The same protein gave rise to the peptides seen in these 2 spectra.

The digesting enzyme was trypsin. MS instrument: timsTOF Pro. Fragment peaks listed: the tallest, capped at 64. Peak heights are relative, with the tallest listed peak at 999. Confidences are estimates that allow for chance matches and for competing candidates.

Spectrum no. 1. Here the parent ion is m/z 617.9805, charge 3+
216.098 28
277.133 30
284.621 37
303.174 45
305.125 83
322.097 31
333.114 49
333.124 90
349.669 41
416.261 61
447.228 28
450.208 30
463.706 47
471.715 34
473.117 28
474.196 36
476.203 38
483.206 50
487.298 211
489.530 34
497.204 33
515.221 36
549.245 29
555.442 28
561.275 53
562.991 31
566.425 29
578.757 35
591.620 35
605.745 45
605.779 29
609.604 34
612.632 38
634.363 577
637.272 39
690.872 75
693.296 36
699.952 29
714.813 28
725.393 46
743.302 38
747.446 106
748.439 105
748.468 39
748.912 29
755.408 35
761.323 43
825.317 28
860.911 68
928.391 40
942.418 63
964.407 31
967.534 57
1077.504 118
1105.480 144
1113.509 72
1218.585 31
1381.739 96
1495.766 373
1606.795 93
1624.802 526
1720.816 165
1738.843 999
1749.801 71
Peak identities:
303.174 y2+
416.261 y3+
471.715 b8++
487.298 y4+
515.221 NEDR internal
634.363 y5+
690.872 y11++
747.446 y6+
860.911 y14-H2O++
942.418 b8+
967.534 y8+
1105.480 b9+
1218.585 b10+
1495.766 y12+
1606.795 y13-H2O+
1624.802 y13+
1720.816 y14-H2O+
1738.843 y14+
First choice: INEDRQEGYIFALQR
Conf.: confident, 99%
Alternatives: n/a

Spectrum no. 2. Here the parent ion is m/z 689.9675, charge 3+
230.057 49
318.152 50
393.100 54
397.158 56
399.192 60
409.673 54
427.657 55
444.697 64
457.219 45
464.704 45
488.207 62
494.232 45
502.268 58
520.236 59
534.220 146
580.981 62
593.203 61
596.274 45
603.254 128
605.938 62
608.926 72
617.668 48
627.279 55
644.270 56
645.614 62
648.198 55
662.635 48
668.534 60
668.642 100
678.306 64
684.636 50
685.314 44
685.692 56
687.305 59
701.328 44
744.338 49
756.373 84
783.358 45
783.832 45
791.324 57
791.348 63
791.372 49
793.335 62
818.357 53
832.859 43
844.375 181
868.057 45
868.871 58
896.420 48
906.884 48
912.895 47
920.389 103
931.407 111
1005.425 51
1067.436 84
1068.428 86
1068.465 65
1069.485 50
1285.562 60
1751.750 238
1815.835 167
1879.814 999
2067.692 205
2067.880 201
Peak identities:
444.697 b9++
502.268 y4+
534.220 y8++
627.279 y16+++
783.358 y12++
791.324 b8+
791.348 y6+
920.389 y7+
931.407 y16-H2O++
1067.436 y8+
1751.750 y14+
1879.814 y16+
2067.880 parent+
First choice: STGAADKC(+57.02)PLM(+15.99)EC(+57.02)EFAHK
Conf.: confident, 99%
Alternatives: n/a

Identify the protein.
Antihemorrhagic factor cHLP-B-like (fetub, A0A8C9YDK9, Sander lucioperca).

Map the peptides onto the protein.
INEDRQEGYIFALQR (49-63), STGAADKCPLMECEFAHK (216-233).

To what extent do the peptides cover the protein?
A total of 33 of 506 residues (7%).